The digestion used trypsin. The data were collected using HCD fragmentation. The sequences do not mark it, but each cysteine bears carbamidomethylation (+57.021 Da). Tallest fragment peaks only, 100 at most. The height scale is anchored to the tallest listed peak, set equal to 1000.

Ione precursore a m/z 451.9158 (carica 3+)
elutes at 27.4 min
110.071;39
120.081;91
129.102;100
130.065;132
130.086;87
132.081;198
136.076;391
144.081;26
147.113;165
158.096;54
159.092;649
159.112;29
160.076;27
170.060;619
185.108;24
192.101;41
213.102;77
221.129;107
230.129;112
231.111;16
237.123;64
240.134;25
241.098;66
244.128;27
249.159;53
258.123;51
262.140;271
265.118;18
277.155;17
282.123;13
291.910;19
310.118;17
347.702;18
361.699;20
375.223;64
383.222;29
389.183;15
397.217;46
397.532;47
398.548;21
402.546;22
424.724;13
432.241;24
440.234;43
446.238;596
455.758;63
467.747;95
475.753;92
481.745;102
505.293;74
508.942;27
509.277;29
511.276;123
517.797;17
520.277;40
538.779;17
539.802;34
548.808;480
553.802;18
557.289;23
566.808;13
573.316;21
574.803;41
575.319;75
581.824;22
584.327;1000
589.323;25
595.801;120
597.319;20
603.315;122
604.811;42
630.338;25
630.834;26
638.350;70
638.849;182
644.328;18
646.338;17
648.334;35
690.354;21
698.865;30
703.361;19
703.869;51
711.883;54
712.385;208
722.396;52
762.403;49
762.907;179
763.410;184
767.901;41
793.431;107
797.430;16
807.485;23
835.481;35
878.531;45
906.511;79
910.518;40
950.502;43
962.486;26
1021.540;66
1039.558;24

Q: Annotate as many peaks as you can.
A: 147.11: y1 +K, 262.14: y2 +D, 375.22: y3 +I, 797.43: y6 +REH, 910.52: y7 +L, 455.76: y7²⁺, 505.29: y8²⁺ +V, 548.81: y9²⁺ +S, 584.33: y10²⁺ +A, 258.12: b2 +WA, 129.10: y1-H2O, 130.09: y1-NH3, 244.13: y2-H2O, 539.80: y9-H2O²⁺, 575.32: y10-H2O²⁺, 962.49: b8-NH3, 481.75: b8-NH3²⁺, 595.80: b10-NH3²⁺, 230.13: a2, 446.24: prec-NH3³⁺, 110.07: immonium H, 159.09: immonium W

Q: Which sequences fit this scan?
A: {"WASVLREHIDK": "high, 99%"}

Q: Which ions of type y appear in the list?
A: y1, y2, y3, y6, y7, y8, y9 and y10.